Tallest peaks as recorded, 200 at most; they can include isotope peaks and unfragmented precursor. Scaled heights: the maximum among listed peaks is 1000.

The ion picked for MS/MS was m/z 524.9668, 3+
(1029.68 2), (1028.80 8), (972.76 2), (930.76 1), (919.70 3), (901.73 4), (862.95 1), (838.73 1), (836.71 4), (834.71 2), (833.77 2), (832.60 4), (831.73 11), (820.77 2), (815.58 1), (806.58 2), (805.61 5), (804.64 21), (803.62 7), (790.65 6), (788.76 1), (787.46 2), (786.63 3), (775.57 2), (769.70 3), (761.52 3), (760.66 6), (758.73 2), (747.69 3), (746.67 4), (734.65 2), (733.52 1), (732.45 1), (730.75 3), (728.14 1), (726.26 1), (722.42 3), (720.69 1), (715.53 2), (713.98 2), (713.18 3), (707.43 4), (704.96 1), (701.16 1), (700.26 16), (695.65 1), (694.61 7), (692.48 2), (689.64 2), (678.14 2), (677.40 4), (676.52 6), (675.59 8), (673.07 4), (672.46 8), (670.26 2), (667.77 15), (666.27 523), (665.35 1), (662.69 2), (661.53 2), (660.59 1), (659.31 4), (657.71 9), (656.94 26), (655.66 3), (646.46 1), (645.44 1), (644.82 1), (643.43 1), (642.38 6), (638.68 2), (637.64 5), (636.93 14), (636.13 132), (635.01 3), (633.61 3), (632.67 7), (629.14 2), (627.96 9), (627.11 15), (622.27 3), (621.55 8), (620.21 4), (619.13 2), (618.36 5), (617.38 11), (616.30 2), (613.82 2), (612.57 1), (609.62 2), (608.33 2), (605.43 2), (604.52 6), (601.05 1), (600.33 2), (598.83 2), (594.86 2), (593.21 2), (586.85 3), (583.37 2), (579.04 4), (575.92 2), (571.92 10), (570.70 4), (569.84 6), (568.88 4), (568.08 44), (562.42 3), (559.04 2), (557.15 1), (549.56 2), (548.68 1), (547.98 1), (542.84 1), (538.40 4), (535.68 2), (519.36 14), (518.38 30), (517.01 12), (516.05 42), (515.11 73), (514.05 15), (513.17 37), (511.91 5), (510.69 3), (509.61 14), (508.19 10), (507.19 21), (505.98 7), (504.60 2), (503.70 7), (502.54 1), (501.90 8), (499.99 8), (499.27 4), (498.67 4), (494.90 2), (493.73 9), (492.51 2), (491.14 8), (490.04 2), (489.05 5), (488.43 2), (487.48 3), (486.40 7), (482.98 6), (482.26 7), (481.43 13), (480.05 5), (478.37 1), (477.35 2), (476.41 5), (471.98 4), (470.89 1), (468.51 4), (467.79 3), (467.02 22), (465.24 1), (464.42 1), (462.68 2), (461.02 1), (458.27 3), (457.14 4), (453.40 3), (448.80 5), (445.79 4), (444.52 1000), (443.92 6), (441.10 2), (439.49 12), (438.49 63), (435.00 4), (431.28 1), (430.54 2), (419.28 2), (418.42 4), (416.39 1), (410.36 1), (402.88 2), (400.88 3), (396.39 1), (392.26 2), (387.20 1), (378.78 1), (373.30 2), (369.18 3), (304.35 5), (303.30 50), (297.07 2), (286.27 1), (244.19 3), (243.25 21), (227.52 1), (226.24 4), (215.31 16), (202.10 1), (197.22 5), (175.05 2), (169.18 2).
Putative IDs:
1) LEPVVAKPHSPDKR (99%)
PTMs: none
Mass error: +0.1 ppm
Matched intensity: 65%
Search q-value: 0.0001
Measured neutral mass: 1571.879 Da
Peak annotations:
444.52 → y12^3+
666.27 → y12^2+
636.13 → b12^2+
303.30 → y2
568.08 → y10^2+
518.38 → y9^2+
656.94 → y12-H2O^2+
467.02 → b13^3+
243.25 → b2

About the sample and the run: Derived from Selaginella moellendorffii. Protease used: trypsin. The data come from Orbitrap Fusion Lumos. Fragments were measured at unit resolution, so match them within 0.5 m/z.